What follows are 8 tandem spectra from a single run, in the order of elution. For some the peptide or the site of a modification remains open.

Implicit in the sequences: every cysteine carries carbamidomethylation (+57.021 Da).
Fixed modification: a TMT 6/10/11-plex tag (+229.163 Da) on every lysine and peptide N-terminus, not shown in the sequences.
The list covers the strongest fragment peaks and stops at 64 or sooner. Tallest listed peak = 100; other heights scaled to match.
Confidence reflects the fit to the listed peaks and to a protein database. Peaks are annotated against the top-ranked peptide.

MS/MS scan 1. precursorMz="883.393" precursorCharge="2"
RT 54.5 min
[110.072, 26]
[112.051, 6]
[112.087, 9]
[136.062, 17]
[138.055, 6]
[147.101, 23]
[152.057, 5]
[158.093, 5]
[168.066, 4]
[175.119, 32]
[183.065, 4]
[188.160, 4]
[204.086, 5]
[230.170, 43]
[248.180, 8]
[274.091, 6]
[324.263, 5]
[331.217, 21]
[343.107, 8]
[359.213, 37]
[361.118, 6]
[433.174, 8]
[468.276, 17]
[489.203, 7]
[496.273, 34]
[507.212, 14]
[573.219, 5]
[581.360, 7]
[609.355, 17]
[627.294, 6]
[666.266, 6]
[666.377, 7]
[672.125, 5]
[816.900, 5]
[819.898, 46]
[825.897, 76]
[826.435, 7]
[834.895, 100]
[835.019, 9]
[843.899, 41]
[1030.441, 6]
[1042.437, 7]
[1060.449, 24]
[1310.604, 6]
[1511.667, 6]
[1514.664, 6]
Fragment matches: 175.119 is y1 +R, 359.213 is b1 +E, 496.273 is b2 +H, 609.355 is b3 +L, 666.377 is b4 +G, 158.093 is y1-NH3, 331.217 is a1, 468.276 is a2, 581.360 is a3, 110.072 is immonium H, 112.087 is immonium R-NH3, 230.170 is tag ion
Plausible peptides:
1. EHLGPGSS[Phospho]QEMER (0.50)
2. EHLGPGS[Phospho]SQEMER (0.40)
The site of the modification is ambiguous.

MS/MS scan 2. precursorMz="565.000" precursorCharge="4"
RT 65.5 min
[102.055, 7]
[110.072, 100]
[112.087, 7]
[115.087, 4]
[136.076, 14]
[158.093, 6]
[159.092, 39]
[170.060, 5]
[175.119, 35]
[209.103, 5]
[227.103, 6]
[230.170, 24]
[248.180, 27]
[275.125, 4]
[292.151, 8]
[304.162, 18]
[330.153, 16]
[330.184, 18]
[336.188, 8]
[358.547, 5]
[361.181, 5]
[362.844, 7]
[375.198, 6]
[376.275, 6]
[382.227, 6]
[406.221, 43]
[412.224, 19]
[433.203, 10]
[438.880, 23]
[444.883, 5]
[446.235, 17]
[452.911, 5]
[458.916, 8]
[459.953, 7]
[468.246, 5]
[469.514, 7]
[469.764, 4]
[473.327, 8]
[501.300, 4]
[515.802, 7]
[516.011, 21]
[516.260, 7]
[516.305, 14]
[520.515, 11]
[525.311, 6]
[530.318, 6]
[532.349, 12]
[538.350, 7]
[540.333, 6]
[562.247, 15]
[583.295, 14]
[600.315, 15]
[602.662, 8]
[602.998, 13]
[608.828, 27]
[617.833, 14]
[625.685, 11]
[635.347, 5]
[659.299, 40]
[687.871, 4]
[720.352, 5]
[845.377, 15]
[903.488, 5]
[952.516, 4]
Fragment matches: 175.119 is y1 +R, 304.162 is y2 +E, 433.203 is y3 +E, 562.247 is y4 +E, 659.299 is y5 +P, 330.153 is y5++, 845.377 is y6 +W, 158.093 is y1-NH3, 102.055 is immonium E, 110.072 is immonium H, 112.087 is immonium R-NH3, 159.092 is immonium W, 230.170 is tag ion
Plausible peptides:
1. RGHGS[Phospho]RGS[Phospho]LDWPEEER (0.90)
Formula: C85[13C]4H140N29[15N]O35P2
Intensity explained: 39%
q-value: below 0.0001

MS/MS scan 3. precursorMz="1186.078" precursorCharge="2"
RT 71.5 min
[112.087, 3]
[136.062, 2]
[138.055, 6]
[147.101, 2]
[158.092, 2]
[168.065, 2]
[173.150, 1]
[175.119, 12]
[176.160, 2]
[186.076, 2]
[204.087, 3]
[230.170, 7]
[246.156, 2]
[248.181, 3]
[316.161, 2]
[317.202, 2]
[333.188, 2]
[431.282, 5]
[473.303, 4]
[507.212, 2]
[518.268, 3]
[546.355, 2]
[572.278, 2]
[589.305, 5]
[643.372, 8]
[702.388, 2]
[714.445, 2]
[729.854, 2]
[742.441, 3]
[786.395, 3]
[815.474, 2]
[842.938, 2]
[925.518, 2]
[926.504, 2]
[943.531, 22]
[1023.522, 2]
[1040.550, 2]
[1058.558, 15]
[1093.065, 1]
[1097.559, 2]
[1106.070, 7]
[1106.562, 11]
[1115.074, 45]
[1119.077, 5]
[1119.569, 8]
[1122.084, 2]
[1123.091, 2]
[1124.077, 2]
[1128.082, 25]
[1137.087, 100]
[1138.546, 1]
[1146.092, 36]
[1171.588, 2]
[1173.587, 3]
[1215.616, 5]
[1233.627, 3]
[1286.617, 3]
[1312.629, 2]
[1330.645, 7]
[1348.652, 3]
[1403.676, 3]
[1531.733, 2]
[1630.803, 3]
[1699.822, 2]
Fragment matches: 175.119 is y1 +R, 246.156 is y2 +A, 333.188 is y3 +S, 518.268 is y5 +GQ, 589.305 is y6 +A, 702.388 is y7 +I, 815.474 is y8 +L, 943.531 is y9 +Q, 1058.558 is y10 +D, 1173.587 is y11 +D, 1403.676 is y13 +TE, 1531.733 is y14 +Q, 1630.803 is y15 +V, 317.202 is b1 +S, 473.303 is b2 +R, 158.092 is y1-NH3, 316.161 is y3-NH3, 572.278 is y6-NH3, 925.518 is y9-H2O, 926.504 is y9-NH3, 1040.550 is y10-H2O, 1699.822 is y16-H3PO4, 643.372 is b4-H3PO4, 742.441 is b5-H3PO4, 1215.616 is b9-H3PO4, 1330.645 is b10-H3PO4, 729.854 is b11-H3PO4++, 786.395 is b12-H3PO4++, 842.938 is b13-H3PO4++, 546.355 is a3, 1137.087 is prec-H3PO4++, 112.087 is immonium R-NH3, 230.170 is tag ion
Plausible peptides:
1. SRTS[Phospho]VQTEDDQLIAGQSAR (0.90)
2. SRT[Phospho]SVQTEDDQLIAGQSAR (0.10)
The site of the modification is ambiguous.
Formula: C90[13C]4H161N29[15N]O39P
Intensity explained: 55%
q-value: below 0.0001

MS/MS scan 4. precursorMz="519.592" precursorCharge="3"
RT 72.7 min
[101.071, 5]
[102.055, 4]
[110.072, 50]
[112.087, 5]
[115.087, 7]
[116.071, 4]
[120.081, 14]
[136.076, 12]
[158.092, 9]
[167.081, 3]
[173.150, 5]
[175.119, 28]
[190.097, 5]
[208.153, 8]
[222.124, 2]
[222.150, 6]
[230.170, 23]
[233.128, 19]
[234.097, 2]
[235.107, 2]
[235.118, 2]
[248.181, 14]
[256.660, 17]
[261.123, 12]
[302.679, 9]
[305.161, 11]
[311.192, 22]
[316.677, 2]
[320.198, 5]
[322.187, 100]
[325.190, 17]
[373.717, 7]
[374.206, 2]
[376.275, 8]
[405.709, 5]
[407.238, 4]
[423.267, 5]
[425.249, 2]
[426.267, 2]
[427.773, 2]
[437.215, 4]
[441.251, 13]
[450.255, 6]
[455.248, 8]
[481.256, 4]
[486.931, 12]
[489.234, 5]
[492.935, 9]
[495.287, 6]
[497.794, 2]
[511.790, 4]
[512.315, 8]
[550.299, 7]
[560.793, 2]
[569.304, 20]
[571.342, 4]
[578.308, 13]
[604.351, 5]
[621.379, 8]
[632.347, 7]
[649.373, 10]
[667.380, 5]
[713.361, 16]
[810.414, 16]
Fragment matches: 175.119 is y1 +R, 322.187 is y2 +F, 437.215 is y3 +D, 550.299 is y4 +I, 713.361 is y5 +Y, 810.414 is y6 +P, 405.709 is y6++, 222.150 is b2++ +RG, 158.092 is y1-NH3, 305.161 is y2-NH3, 426.267 is b2-NH3, 512.315 is b3-H3PO4, 256.660 is b3-H3PO4++, 649.373 is b4-H3PO4, 325.190 is b4-H3PO4++, 373.717 is b5-H3PO4++, 455.248 is b6-H3PO4++, 511.790 is b7-H3PO4++, 569.304 is b8-H3PO4++, 486.931 is prec-H3PO4+++, 233.128 is internal-PY-CO, 235.118 is internal-HP, 261.123 is internal-PY, 374.206 is internal-PYI, 489.234 is internal-PYID, 110.072 is immonium H, 112.087 is immonium R-NH3, 120.081 is immonium F, 136.076 is immonium Y, 230.170 is tag ion
Plausible peptides:
1. RGS[Phospho]HPYIDFR (0.99)
Formula: C64[13C]4H103N19[15N]O20P
Intensity explained: 69%

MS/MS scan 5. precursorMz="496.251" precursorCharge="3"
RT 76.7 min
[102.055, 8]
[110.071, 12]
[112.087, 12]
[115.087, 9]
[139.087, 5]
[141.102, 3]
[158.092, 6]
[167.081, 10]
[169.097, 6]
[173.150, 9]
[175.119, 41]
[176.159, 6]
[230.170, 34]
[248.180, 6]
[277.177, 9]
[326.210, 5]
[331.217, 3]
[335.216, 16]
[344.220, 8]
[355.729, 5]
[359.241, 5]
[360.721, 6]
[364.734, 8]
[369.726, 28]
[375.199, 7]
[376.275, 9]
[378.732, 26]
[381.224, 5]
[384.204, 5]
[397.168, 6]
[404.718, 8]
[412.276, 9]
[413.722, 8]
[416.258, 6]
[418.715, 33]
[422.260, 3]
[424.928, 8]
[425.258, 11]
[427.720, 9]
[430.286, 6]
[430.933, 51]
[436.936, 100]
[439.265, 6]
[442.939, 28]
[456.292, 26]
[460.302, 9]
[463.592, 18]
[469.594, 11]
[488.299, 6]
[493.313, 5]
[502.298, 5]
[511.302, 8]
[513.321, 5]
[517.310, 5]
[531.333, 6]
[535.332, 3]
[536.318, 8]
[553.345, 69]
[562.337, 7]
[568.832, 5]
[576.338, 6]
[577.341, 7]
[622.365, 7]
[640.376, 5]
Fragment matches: 175.119 is y1 +R, 359.241 is y3 +AI, 456.292 is y4 +P, 553.345 is y5 +P, 277.177 is y5++, 397.168 is b1 +S[Phospho], 384.204 is b4++ +LTR, 158.092 is y1-NH3, 439.265 is y4-NH3, 536.318 is y5-NH3, 622.365 is y6-H3PO4, 412.276 is b2-H3PO4, 513.321 is b3-H3PO4, 335.216 is b4-H3PO4++, 375.199 is b4-H2O++, 418.715 is b5-H3PO4++, 463.592 is prec-H3PO4+++, 112.087 is immonium R-NH3, 230.170 is tag ion
Plausible peptides:
1. S[Phospho]LTRS[Phospho]PPAIR (0.80)
2. SLT[Phospho]RS[Phospho]PPAIR (0.20)
The site of the modification is ambiguous.

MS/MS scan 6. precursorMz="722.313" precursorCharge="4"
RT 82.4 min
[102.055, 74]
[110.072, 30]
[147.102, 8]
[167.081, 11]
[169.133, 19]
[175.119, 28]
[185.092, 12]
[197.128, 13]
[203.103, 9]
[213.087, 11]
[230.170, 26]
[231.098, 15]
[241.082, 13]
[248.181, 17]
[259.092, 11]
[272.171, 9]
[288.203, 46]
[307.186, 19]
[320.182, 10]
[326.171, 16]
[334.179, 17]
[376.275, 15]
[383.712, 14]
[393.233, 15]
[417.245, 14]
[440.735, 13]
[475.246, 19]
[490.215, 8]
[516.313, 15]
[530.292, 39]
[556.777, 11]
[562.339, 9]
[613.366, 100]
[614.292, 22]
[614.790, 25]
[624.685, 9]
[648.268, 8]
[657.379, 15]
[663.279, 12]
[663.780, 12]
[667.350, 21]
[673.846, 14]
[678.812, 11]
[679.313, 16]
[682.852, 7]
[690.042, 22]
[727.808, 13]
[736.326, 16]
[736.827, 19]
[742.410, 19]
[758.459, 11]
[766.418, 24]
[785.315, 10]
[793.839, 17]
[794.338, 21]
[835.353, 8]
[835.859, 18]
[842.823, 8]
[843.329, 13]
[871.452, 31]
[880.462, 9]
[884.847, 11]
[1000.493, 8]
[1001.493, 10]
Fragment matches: 175.119 is y1 +R, 288.203 is y2 +I, 417.245 is y3 +E, 516.313 is y4 +V, 613.366 is y5 +P, 307.186 is y5++, 742.410 is y6 +E, 871.452 is y7 +E, 1000.493 is y8 +E, 393.233 is b1 +Y, 530.292 is b2 +H, 667.350 is b3 +H, 334.179 is b3++, 766.418 is b4 +V, 383.712 is b4++, 880.462 is b5 +N, 440.735 is b5++, 663.279 is b8++ +S[Phospho]YD, 785.315 is b10++ +ED, 842.823 is b11++ +D, 475.246 is b6-H3PO4++, 556.777 is b7-H3PO4++, 614.292 is b8-H3PO4++, 678.812 is b9-H3PO4++, 736.326 is b10-H3PO4++, 793.839 is b11-H3PO4++, 169.133 is internal-PV-CO, 185.092 is internal-TT-H2O, 197.128 is internal-PV, 203.103 is internal-TT, 213.087 is internal-TE-H2O, 231.098 is internal-TE, 241.082 is internal-EE-H2O, 259.092 is internal-EE, 326.171 is internal-EPV, 102.055 is immonium E, 110.072 is immonium H, 230.170 is tag ion, 614.790 is b8-H3PO4++ iso1, 663.780 is b8++ iso1, 679.313 is b9-H3PO4++ iso1, 736.827 is b10-H3PO4++ iso1, 794.338 is b11-H3PO4++ iso1, 843.329 is b11++ iso1, 1001.493 is y8 iso1
Plausible peptides:
1. YHHVNS[Phospho]YDEDDTTEEEPVEIR (0.99)
Formula: C117[13C]4H178N30[15N]O49P
Intensity explained: 81%
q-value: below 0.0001

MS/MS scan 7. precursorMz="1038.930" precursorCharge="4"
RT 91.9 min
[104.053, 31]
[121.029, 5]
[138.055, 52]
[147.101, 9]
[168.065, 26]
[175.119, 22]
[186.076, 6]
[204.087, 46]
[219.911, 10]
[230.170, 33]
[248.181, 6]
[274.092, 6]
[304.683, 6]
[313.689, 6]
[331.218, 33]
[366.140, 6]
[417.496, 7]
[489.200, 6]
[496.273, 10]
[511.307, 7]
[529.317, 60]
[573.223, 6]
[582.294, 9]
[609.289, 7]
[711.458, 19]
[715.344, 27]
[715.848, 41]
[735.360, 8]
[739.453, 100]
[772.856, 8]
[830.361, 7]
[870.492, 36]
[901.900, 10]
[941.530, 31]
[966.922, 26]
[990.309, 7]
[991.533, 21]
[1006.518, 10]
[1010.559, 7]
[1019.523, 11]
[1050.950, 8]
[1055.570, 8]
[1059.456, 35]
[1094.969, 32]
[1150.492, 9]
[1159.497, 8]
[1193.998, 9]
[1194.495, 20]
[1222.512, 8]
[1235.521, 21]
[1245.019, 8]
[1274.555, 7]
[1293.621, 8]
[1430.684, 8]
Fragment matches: 175.119 is y1 +R, 991.533 is y6, 496.273 is y6++, 582.294 is y8++ +GD, 715.344 is y10++ +HE, 772.856 is y11++ +D, 901.900 is y13++ +EE, 1059.456 is y16++ +GEE, 1094.969 is y17++ +A, 1159.497 is y18++ +E, 331.218 is b1 +T, 529.317 is b3 +PT, 739.453 is b5 +PL, 870.492 is b6 +M, 941.530 is b7 +A, 1055.570 is b8 +N, 1050.950 is y16-NH3++, 1150.492 is y18-H2O++, 1193.998 is y19-H3PO4++, 511.307 is b3-H2O, 711.458 is a5, 104.053 is immonium M, 230.170 is tag ion, 715.848 is y10++ iso1, 1194.495 is y19-H3PO4++ iso1
Plausible peptides:
1. TPTPLMANDS[Phospho]TETS[Phospho]EAGEEEEDHEGDSENKER (0.45)
2. TPTPLMANDST[Phospho]ETS[Phospho]EAGEEEEDHEGDSENKER (0.20)
3. TPTPLMANDSTET[Phospho]S[Phospho]EAGEEEEDHEGDSENKER (0.15)
4. TPTPLMANDS[Phospho]TET[Phospho]SEAGEEEEDHEGDSENKER (0.10)
The site of the modification is ambiguous.

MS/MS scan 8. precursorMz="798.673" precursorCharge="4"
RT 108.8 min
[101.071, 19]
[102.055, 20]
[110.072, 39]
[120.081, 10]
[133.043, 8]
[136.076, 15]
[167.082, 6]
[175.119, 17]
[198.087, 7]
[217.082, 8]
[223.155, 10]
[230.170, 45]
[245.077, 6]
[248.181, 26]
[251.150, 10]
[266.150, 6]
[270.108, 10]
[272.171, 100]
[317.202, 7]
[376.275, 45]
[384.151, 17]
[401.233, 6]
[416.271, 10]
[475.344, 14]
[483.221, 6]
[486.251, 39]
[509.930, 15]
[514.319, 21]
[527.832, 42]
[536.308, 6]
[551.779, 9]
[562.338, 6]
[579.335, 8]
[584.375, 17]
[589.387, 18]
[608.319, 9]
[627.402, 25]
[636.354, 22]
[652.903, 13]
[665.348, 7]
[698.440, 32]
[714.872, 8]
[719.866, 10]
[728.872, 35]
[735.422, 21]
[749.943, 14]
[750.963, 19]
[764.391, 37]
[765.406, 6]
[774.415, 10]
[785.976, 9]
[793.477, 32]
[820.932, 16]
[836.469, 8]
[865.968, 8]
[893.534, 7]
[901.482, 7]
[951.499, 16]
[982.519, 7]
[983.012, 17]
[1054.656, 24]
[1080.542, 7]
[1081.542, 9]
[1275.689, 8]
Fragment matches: 376.275 is y1 +K, 1054.656 is y7, 527.832 is y7++, 584.375 is y8++ +I, 652.903 is y9++ +H, 750.963 is y11++ +PV, 317.202 is b1 +S, 416.271 is b2 +V, 579.335 is b3 +Y, 636.354 is b4 +G, 735.422 is b5 +V, 836.469 is b6 +T, 951.499 is b7 +D, 1080.542 is b8 +E, 101.071 is immonium Q, 102.055 is immonium E, 110.072 is immonium H, 136.076 is immonium Y, 230.170 is tag ion, 1081.542 is b8 iso1
Plausible peptides:
1. SVYGVTDETQSQS[Phospho]PVHIPSQPIRK (0.65)
2. SVYGVTDETQS[Phospho]QSPVHIPSQPIRK (0.20)
3. SVYGVTDET[Phospho]QSQSPVHIPSQPIRK (0.10)
The site of the modification is ambiguous.

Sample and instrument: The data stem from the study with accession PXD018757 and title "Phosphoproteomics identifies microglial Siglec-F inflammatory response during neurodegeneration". Organism(s): Mus musculus. Phosphoproteomics of mouse models of neurodegeneration (CK-p25, 5XFAD, Tau P301S) in hippocampus and cortex, compared with wild-type or control mice. TMT-multiplexed peptides were enriched for phosphotyrosine, MAPK/CDK substrate motifs or global phosphopeptides. Experimental condition: method: TMT labelled, phosphopeptide enrichment, LC-MS/MS. Protease used: trypsin. Fragmented by HCD.